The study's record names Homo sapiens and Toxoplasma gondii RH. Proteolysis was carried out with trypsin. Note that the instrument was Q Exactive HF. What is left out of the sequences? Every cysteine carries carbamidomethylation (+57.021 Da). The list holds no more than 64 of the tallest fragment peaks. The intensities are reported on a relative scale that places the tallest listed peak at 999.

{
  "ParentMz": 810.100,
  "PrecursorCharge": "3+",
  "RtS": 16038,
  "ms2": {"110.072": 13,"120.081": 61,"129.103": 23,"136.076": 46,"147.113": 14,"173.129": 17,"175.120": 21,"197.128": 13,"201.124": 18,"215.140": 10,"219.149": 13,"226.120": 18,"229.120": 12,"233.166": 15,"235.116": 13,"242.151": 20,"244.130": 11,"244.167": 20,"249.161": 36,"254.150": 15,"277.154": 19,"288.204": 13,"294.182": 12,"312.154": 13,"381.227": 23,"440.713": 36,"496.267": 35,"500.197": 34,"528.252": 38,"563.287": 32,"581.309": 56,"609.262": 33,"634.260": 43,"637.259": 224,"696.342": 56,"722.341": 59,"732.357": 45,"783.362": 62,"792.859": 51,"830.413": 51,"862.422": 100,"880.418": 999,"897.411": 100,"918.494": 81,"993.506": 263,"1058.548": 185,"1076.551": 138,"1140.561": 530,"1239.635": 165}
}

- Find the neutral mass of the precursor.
  Take the m/z, subtract 1.00728, multiply what remains by 3, and you get 2427.278 Da.

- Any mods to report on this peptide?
  No.

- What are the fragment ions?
  110.072 [immonium H], 120.081 [immonium F], 129.103 [y1-H2O], 136.076 [immonium Y], 147.113 [y1], 173.129 [internal SL-CO], 197.128 [internal LT-H2O], 201.124 [internal SL], 215.140 [internal LT], 242.151 [internal LQ], 244.167 [y2], 249.161 [a2], 277.154 [b2], 381.227 [y3], 440.713 [y8++], 500.197 [internal PSDEA], 563.287 [b5], 581.309 [y5], 637.259 [internal PSDEAH], 696.342 [y6], 783.362 [y7], 862.422 [y8-H2O], 880.418 [y8], 993.506 [y9], 1058.548 [b10-H2O], 1076.551 [b10], 1140.561 [y10], 1239.635 [y11]

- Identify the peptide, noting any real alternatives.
  YLQASLGLTEIVFLPSDEAHPK 0.99

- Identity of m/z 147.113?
  The peak at m/z 147.113 belongs to y1, i.e. the last residue (K), charge 1+.

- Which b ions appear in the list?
  b2, b5 and b10.

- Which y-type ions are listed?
  y1, y2, y3, y5, y6, y7, y8, y9, y10 and y11.